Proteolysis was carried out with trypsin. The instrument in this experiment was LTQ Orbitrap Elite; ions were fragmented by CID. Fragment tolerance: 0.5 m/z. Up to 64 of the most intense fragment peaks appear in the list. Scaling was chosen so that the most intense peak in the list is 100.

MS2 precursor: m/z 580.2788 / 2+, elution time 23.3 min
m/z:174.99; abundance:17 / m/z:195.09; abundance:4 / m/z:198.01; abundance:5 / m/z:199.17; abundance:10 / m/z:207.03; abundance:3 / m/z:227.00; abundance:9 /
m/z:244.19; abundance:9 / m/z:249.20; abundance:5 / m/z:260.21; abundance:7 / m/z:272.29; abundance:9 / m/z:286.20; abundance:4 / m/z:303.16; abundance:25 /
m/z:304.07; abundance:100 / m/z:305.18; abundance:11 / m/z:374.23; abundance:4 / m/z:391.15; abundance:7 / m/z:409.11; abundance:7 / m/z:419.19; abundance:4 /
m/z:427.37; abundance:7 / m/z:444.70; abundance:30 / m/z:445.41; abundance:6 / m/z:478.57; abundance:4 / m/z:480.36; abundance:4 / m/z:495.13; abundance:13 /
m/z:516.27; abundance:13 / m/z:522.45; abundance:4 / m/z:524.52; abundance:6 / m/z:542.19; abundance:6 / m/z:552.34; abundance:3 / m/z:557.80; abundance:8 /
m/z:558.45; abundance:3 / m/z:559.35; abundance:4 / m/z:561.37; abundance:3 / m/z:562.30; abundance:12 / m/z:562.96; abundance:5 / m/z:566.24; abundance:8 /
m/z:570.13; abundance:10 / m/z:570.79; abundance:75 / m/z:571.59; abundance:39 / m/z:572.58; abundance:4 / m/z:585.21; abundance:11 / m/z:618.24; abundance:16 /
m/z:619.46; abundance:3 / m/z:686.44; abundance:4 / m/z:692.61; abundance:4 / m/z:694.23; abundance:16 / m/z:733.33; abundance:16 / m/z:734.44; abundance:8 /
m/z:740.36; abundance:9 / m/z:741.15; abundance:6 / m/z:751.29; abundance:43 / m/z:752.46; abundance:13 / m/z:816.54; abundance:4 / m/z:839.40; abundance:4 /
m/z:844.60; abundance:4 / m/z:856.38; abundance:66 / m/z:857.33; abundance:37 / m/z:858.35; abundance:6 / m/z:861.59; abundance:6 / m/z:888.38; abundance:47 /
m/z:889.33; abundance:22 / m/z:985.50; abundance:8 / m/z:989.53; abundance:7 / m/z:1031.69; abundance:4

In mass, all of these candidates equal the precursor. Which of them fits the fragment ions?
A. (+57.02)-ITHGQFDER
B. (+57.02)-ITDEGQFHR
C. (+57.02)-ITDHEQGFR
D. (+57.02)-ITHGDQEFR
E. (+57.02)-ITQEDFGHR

Answer: A ((+57.02)-ITHGQFDER).

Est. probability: 85%
Annotation:
- 304.07: y2
- 570.79: prec-18(2+)
- 856.38: b7
- 888.38: y7
- 751.29: y6
- 857.33: b7+i
- 444.70: y7(2+)
- 889.33: y7+i
- 174.99: y1
- 694.23: y5
- 733.33: y6-18
- 495.13: y8(2+)
- 752.46: y6+i
- 244.19: a2
- 272.29: b2
- 734.44: y6-18+i
- 985.50: b8
- 391.15: b3-18
- 989.53: y8
- 409.11: b3
- 839.40: b7-17
- 419.19: y3